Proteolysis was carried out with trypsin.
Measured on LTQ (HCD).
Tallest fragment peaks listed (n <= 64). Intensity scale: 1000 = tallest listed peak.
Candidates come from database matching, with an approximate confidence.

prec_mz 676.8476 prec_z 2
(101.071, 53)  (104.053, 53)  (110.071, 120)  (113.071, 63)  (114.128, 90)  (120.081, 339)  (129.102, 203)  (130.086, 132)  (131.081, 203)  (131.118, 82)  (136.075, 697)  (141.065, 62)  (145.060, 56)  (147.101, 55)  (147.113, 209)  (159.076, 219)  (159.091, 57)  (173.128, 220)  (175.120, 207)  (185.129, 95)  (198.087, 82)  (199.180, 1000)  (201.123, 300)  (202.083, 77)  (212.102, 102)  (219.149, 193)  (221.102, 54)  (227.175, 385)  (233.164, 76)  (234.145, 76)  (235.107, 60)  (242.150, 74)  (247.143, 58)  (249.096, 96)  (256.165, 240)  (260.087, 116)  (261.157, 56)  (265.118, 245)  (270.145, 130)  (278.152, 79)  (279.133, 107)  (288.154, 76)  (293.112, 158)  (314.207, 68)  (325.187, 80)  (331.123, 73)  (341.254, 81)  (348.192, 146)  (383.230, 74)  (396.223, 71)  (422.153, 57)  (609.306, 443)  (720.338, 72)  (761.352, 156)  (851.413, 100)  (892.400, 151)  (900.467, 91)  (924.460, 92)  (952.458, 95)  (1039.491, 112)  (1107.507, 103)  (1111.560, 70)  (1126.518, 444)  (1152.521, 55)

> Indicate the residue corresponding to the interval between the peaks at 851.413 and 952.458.
Taking the difference yields 101.045, in agreement with threonine (T), residue mass 101.048.

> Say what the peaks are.
| m/z | ion |
|---|---|
| 147.113 | y1+ |
| 278.152 | y2+ |
| 609.306 | y5+ |
| 851.413 | y7+ |
| 952.458 | y8+ |
| 1039.491 | y9+ |
| 1126.518 | y10+ |
| 227.175 | b2+ |
| 314.207 | b3+ |
| 129.102 | y1-H2O+ |
| 130.086 | y1-NH3+ |
| 720.338 | y6-NH3+ |
| 383.230 | b4-H2O+ |
| 199.180 | a2+ |
| 270.145 | LSS-H2O internal |
| 288.154 | LSS internal |
| 101.071 | immonium Q |
| 104.053 | immonium M |
| 120.081 | immonium F |

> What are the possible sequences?
LLSSTNQPSFMK - very high

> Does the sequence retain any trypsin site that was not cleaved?
Zero.

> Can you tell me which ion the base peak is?
The ion observed at m/z 199.180 is a2+. It represents the first 2 residues (LL), charge 1+, minus CO.

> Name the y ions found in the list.
y1, y2, y5, y7, y8, y9 and y10.